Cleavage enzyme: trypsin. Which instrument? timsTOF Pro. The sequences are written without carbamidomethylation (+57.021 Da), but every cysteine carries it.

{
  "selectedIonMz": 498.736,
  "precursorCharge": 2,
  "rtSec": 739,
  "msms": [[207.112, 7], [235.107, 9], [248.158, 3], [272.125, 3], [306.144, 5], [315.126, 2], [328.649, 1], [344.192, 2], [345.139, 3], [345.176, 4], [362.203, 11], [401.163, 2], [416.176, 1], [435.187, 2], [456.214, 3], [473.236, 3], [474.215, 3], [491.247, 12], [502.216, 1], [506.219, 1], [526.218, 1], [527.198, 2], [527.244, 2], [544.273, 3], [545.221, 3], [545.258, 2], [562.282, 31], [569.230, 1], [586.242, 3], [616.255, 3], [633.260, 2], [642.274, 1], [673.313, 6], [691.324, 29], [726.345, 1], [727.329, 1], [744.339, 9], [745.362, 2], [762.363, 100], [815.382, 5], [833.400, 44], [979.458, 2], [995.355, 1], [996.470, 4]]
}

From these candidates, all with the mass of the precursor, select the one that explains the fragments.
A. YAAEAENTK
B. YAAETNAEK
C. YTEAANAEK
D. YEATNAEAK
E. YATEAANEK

Candidate A. Counting the matched b and y ions gives 11 for A, 7 for B, 1 for C, 1 for D and 3 for E.

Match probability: 99%
Annotation: 248.158 = y2, 362.203 = y3, 491.247 = y4, 562.282 = y5, 691.324 = y6, 762.363 = y7, 833.400 = y8, 235.107 = b2, 306.144 = b3, 435.187 = b4, 506.219 = b5, 344.192 = y3-H2O, 345.176 = y3-NH3, 473.236 = y4-H2O, 474.215 = y4-NH3, 544.273 = y5-H2O, 545.258 = y5-NH3, 673.313 = y6-H2O, 815.382 = y8-H2O, 207.112 = a2, 272.125 = AAE internal, 315.126 = AEN internal, 345.139 = ENT internal, 401.163 = AEAE internal, 416.176 = AENT internal